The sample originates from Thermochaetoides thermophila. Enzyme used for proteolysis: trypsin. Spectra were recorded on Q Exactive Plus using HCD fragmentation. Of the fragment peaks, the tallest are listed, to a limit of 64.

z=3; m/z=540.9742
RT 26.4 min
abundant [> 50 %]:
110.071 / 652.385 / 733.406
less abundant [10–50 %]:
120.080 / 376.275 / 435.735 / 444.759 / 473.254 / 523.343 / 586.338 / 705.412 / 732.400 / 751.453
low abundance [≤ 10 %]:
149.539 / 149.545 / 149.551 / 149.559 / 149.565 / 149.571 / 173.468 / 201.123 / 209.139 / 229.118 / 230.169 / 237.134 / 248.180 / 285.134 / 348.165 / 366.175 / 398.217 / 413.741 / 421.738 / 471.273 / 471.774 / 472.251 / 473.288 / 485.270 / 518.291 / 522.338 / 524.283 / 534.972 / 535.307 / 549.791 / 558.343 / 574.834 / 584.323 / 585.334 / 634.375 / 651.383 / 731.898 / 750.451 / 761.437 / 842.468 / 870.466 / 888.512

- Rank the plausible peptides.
  [TMT6plex]-AGDLFHVEFK[TMT6plex]
Confidence: 0.99
Other possibilities: none found

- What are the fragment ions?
  110.071 is immonium H, 120.080 is immonium F, 201.123 is DL-CO internal, 209.139 is HV-CO internal, 229.118 is DL internal, 230.169 is whole tag, 237.134 is HV internal, 285.134 is FH internal, 348.165 is HVE-H2O internal, 366.175 is HVE internal, 376.275 is y1, 398.217 is LFH internal, 435.735 is b6^2, 444.759 is y5^2, 473.254 is b3, 485.270 is b7^2, 518.291 is y6^2, 523.343 is y2, 534.972 is parent-H2O^3, 535.307 is parent-H2O^3+i, 549.791 is b8^2, 558.343 is a4, 574.834 is y7^2, 586.338 is b4, 634.375 is y3-H2O, 652.385 is y3, 705.412 is a5, 733.406 is b5, 751.453 is y4, 842.468 is a6, 870.466 is b6, 888.512 is y5

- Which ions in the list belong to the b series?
  b3, b4, b5, b6, b7 and b8.

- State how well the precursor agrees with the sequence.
  -4.3 ppm, based on a calculated m/z of 540.9765.

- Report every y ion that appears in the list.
  y1, y2, y3, y4, y5, y6 and y7.